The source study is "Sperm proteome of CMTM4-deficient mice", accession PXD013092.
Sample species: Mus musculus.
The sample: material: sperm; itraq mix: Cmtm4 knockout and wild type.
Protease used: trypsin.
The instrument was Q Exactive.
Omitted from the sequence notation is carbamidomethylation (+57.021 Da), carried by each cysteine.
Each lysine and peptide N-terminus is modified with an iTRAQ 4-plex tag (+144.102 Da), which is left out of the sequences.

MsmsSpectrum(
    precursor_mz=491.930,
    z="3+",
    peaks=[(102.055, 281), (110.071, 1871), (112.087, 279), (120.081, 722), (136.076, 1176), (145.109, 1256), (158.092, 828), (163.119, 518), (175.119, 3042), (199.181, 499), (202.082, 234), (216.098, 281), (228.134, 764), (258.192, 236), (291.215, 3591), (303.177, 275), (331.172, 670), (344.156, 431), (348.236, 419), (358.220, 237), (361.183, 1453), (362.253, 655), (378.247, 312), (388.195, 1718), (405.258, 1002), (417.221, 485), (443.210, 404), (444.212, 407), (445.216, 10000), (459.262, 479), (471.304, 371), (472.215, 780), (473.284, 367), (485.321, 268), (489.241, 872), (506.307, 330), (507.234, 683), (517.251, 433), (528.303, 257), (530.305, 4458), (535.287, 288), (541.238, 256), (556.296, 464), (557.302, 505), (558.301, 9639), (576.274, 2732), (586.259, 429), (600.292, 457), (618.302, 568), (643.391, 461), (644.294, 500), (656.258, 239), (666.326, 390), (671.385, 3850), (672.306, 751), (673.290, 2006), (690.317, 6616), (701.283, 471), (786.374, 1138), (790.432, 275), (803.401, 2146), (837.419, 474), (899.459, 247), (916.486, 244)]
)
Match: GEGGILINSQGER
Posterior probability: 0.99
Could also be: n/a
Modifications: only the fixed ones
Molecular formula: C58[13C]3H104N19[15N]O22
Monoisotopic mass: 1472.7705 Da
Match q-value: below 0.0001
Source protein: Succinate dehydrogenase [ubiquinone] flavoprotein subunit, mitochondrial (Sdha, Q8K2B3)
Location: 313-325
Protein's organism: Mus musculus
Observed mass: 1472.768 Da
Order taken from the database: G1-E2, G11-E12
Annotated peaks:
b(4) 445.22
b(5) 558.30
y(6) 690.32
a(5) 530.31
b(6) 671.39
y(1) 175.12
y(5) 576.27
y(7) 803.40
y(6)-NH3 673.29
b(3) 388.20
y(3) 361.18
tag ion 145.11
y(7)-NH3 786.37
y(4) 489.24
y(1)-NH3 158.09
y(4)-NH3 472.22
int. IN 228.13
y(6)-H2O 672.31
b(2) 331.17
a(4) 417.22
a(6) 643.39
y(3)-NH3 344.16
y(10)-NH3++ 535.29
imm. E 102.06
int. SQ 216.10
imm. R-NH3 112.09
a(2) 303.18
y(8)-NH3 899.46
y(8) 916.49
int. NS 202.08